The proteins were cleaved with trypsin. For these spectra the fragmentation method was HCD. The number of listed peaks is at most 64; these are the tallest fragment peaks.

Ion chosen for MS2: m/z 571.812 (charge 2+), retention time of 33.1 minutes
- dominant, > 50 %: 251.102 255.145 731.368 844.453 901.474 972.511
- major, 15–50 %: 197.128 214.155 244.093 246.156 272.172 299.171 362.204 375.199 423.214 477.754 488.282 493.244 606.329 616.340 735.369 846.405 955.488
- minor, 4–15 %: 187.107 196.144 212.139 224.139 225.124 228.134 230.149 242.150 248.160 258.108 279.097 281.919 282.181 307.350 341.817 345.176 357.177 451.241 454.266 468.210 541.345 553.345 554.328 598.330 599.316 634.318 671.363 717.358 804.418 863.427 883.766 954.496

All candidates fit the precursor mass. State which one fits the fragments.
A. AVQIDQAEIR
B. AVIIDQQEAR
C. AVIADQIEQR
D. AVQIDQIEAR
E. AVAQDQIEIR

AVQIDQIEAR, choice D.

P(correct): 99%
Peaks accounted for: y2 +AR at 246.156, y3 +E at 375.199, y4 +I at 488.282, y5 +Q at 616.340, y6 +D at 731.368, y7 +I at 844.453, y8 +Q at 972.511, b3 +AVQ at 299.171, y5-H2O at 598.330, y5-NH3 at 599.316, y8-H2O at 954.496, y8-NH3 at 955.488, y8-H2O++ at 477.754, int QI-CO at 214.155, int VQ at 228.134, int QI at 242.150, int DQ at 244.093, int QID at 357.177